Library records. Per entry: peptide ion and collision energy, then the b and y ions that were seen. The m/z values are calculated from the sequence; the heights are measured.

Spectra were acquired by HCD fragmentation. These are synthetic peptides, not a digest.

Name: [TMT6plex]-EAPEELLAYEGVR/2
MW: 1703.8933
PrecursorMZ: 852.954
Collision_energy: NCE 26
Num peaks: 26
175.119 31 y1
274.187 1 y2
331.209 63 y3
359.213 75 b1
430.250 100 b2
460.251 4 y4
527.303 3 b3
623.315 10 y5
638.333 2 y11^2
656.345 14 b4
673.851 3 y12^2
694.352 11 y6
785.388 23 b5
807.436 10 y7
898.472 17 b6
920.520 18 y8
1011.556 17 b7
1049.563 11 y9
1082.593 20 b8
1178.605 2 y10
1245.656 7 b9
1275.658 62 y11
1346.695 33 y12
1374.699 20 b10
1431.720 4 b11
1530.789 9 b12

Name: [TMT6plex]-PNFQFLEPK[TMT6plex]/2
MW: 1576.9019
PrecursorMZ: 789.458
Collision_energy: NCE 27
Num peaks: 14
376.276 5 y1
441.266 7 b2
473.328 100 y2
588.334 11 b3
602.371 14 y3
715.455 11 y4
716.393 16 b4
862.524 11 y5
863.461 11 b5
976.545 12 b6
990.582 6 y6
1105.588 50 b7
1137.651 3 y7
1251.693 2 y8

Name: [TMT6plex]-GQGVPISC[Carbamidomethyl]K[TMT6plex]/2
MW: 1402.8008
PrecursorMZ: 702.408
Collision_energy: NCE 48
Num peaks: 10
287.192 30 b1
376.276 20 y1
415.250 54 b2
472.272 100 b3
536.306 11 y2
571.340 34 b4
623.338 27 y3
736.422 4 y4
833.475 22 y5
868.509 3 b7

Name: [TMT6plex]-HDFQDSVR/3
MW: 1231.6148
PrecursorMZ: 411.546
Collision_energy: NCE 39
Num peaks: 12
175.119 49 y1
184.118 51 b1^2
241.632 30 b2^2
274.187 7 y2
315.166 4 b3^2
361.219 46 y3
367.229 100 b1
476.246 32 y4
482.256 93 b2
604.305 14 y5
629.324 6 b3
751.373 2 y6

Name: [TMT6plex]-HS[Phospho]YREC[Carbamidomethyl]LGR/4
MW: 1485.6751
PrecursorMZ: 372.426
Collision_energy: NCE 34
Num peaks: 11
173.116 2 y3^2
175.119 59 y1
184.118 35 b1^2
232.140 100 y2
285.135 4 b4^3
345.224 32 y3
367.229 15 b1
395.703 18 y6^2
477.235 44 y7^2
505.255 13 y4
634.298 11 y5

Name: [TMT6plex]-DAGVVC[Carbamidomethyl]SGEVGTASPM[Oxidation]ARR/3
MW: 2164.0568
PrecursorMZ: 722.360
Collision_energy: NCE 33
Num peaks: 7
175.119 50 y1
345.197 25 b1
531.280 50 y10^2
572.324 75 b4
671.393 100 b5
831.423 25 b6
1104.519 50 b9

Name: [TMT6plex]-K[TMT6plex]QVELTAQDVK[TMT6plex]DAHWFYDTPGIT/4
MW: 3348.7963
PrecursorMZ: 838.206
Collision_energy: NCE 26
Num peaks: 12
387.224 100 y4
488.271 17 y5
681.740 25 b12^3
705.419 8 b13^3
736.430 17 b9^2
751.105 42 b14^3
813.132 33 b15^3
862.155 25 b16^3
916.509 17 b17^3
954.851 67 b18^3
988.534 92 b19^3
1039.892 17 b21^3

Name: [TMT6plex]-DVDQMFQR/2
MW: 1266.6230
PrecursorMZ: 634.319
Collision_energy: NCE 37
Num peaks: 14
175.119 57 y1
303.178 9 y2
345.197 44 b1
355.176 1 y5^2
444.266 17 b2
450.246 8 y3
559.292 100 b3
581.286 9 y4
687.351 92 b4
709.345 87 y5
818.392 56 b5
824.372 12 y6
923.440 45 y7
965.460 16 b6

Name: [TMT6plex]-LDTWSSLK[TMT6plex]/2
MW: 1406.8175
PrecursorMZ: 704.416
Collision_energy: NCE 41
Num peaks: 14
343.254 27 b1
376.276 49 y1
458.281 100 b2
489.360 19 y2
559.329 34 b3
576.392 22 y3
663.424 30 y4
745.408 14 b4
832.440 14 b5
849.503 11 y5
919.472 10 b6
950.551 10 y6
1032.556 3 b7
1065.578 6 y7

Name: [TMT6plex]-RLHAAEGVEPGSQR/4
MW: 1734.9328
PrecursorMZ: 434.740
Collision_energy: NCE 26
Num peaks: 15
175.119 3 y1
272.646 47 y5^2
303.178 3 y2
322.189 3 b7^3
354.229 1 b4^2
389.748 3 b5^2
390.210 5 y3
447.231 25 y4
454.269 8 b6^2
482.780 100 b7^2
532.314 71 b8^2
544.284 67 y5
596.835 49 b9^2
673.326 2 y6
964.553 3 b7

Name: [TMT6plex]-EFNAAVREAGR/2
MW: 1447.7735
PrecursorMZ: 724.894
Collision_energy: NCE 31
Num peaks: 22
175.119 59 y1
232.140 6 y2
303.178 76 y3
359.213 53 b1
432.220 18 y4
506.281 12 b2
509.288 12 b7^2
545.791 100 y10^2
573.809 6 b8^2
609.327 6 b9^2
620.324 24 b3
637.838 100 b10^2
691.361 18 b4
758.427 6 y7
762.398 18 b5
829.464 6 y8
861.467 18 b6
943.507 12 y9
1017.568 12 b7
1090.575 29 y10
1146.610 47 b8
1274.669 53 b10

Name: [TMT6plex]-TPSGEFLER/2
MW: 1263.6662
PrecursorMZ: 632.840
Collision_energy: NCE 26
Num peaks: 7
175.119 67 y1
331.218 83 b1
564.314 17 y4
701.367 33 b5
848.435 17 b6
934.463 100 y8
1090.562 33 b8